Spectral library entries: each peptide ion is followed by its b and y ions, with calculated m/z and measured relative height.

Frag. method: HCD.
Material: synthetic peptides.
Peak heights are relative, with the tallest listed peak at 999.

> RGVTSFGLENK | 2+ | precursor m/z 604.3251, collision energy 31
- 147.113 (500) (y1)
- 261.156 (999) (y2)
- 390.198 (125) (y3)
- 648.346 (250) (b6)
- 705.368 (500) (b7)
- 818.452 (624) (b8)
- 947.495 (999) (b9)
- 1061.537 (375) (b10)

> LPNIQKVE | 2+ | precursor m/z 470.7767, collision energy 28
- 148.060 (130) (y1)
- 211.144 (60) (b2)
- 247.129 (40) (y2)
- 325.187 (70) (b3)
- 375.224 (90) (y3)
- 397.250 (40) (b7 2+)
- 414.235 (999) (y7 2+)
- 438.271 (40) (b4)
- 503.282 (90) (y4)
- 566.330 (70) (b5)
- 616.366 (120) (y5)
- 694.425 (60) (b6)
- 730.409 (220) (y6)
- 827.462 (140) (y7)

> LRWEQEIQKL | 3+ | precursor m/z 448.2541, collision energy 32
- 132.102 (130) (y1)
- 228.640 (30) (b3 2+)
- 251.173 (40) (y4 2+)
- 260.197 (849) (y2)
- 270.192 (579) (b2)
- 293.161 (110) (b4 2+)
- 357.190 (30) (b5 2+)
- 388.255 (280) (y3)
- 456.272 (350) (b3)
- 501.340 (250) (y4)
- 585.314 (999) (b4)
- 615.336 (30) (y9 2+)
- 630.382 (180) (y5)
- 713.373 (490) (b5)
- 758.441 (30) (y6)
- 842.416 (440) (b6)
- 955.500 (40) (b7)
- 1083.558 (30) (b8)

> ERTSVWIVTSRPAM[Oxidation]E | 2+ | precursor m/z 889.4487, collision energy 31
- 286.151 (130) (b2)
- 295.096 (80) (y2)
- 387.199 (50) (b3)
- 463.186 (310) (y4)
- 573.299 (60) (b5)
- 658.359 (519) (b11 2+)
- 759.378 (80) (b6)
- 807.367 (150) (y7)
- 815.922 (210) (b14 2+)
- 824.927 (999) (y14 2+)
- 872.462 (180) (b7)
- 906.435 (120) (y8)
- 971.531 (120) (b8)
- 1019.519 (80) (y9)
- 1205.598 (150) (y10)
- 1492.746 (70) (y13)

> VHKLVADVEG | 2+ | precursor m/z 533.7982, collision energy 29
- 205.082 (491) (y2)
- 237.135 (694) (b2)
- 304.150 (119) (y3)
- 365.230 (169) (b3)
- 382.227 (999) (b7 2+)
- 431.761 (863) (b8 2+)
- 478.314 (339) (b4)
- 484.264 (322) (y9 2+)
- 496.282 (880) (b9 2+)
- 577.382 (440) (b5)
- 648.419 (406) (b6)
- 763.446 (931) (b7)
- 830.462 (440) (y8)
- 862.515 (880) (b8)

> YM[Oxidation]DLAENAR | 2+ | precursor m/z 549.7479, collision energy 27
- 175.119 (30) (y1)
- 246.156 (30) (y2)
- 311.106 (280) (b2)
- 360.199 (80) (y3)
- 426.133 (250) (b3)
- 468.216 (160) (y8 2+)
- 489.242 (180) (y4)
- 539.217 (60) (b4)
- 560.279 (480) (y5)
- 610.254 (30) (b5)
- 673.363 (190) (y6)
- 788.390 (999) (y7)
- 935.425 (100) (y8)

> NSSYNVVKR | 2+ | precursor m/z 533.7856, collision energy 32
- 175.119 (340) (y1)
- 202.082 (480) (b2)
- 289.114 (80) (b3)
- 303.214 (160) (y2)
- 308.200 (40) (y5 2+)
- 389.732 (140) (y6 2+)
- 402.282 (380) (y3)
- 433.248 (310) (y7 2+)
- 452.178 (30) (b4)
- 476.764 (519) (y8 2+)
- 501.351 (280) (y4)
- 615.394 (789) (y5)
- 665.289 (50) (b6)
- 778.457 (749) (y6)
- 865.489 (999) (y7)
- 952.521 (190) (y8)

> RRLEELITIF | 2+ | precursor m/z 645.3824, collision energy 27
- 166.086 (80) (y1)
- 279.170 (110) (y2)
- 313.210 (20) (b2)
- 342.693 (70) (b5 2+)
- 380.218 (30) (y3)
- 399.235 (110) (b6 2+)
- 426.294 (20) (b3)
- 455.777 (310) (b7 2+)
- 506.301 (759) (b8 2+)
- 555.336 (80) (b4)
- 562.843 (999) (b9 2+)
- 606.386 (10) (y5)
- 684.379 (50) (b5)
- 797.463 (20) (b6)
- 910.547 (70) (b7)
- 977.555 (20) (y8)
- 1124.679 (10) (b9)

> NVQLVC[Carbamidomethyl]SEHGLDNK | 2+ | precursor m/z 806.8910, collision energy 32
- 147.113 (460) (y1)
- 214.119 (460) (b2)
- 261.156 (659) (y2)
- 342.177 (999) (b3)
- 455.261 (460) (b4)
- 546.288 (340) (y5)
- 554.330 (140) (b5)
- 683.347 (450) (y6)
- 700.335 (140) (y12 2+)
- 749.870 (140) (y13 2+)
- 899.422 (100) (y8)
- 1059.452 (889) (y9)
- 1158.521 (799) (y10)
- 1271.605 (629) (y11)
- 1399.663 (290) (y12)

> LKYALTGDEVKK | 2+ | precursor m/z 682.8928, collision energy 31
- 147.113 (200) (y1)
- 242.186 (450) (b2)
- 275.208 (170) (y2)
- 374.276 (80) (y3)
- 405.250 (280) (b3)
- 476.287 (100) (b4)
- 503.319 (90) (y4)
- 562.303 (90) (y10 2+)
- 589.371 (80) (b5)
- 618.346 (40) (y5)
- 626.351 (300) (y11 2+)
- 675.367 (220) (y6)
- 690.419 (50) (b6)
- 776.415 (440) (y7)
- 862.467 (40) (b8)
- 889.499 (320) (y8)
- 960.536 (509) (y9)
- 1090.578 (60) (b10)
- 1123.599 (999) (y10)
- 1218.673 (40) (b11)

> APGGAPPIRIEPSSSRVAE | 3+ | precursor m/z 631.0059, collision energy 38
- 148.060 (191) (y1)
- 169.097 (411) (b2)
- 219.098 (88) (y2)
- 226.119 (29) (b3)
- 283.140 (338) (b4)
- 318.166 (15) (y3)
- 416.712 (29) (y8 2+)
- 474.267 (29) (y4)
- 561.299 (29) (y5)
- 615.826 (44) (y11 2+)
- 648.331 (59) (y6)
- 672.367 (29) (y12 2+)
- 720.894 (558) (y13 2+)
- 735.363 (73) (y7)
- 804.939 (103) (y15 2+)
- 832.416 (485) (y8)
- 861.960 (999) (y17 2+)
- 930.552 (44) (b10)
- 961.458 (88) (y9)
- 1074.543 (103) (y10)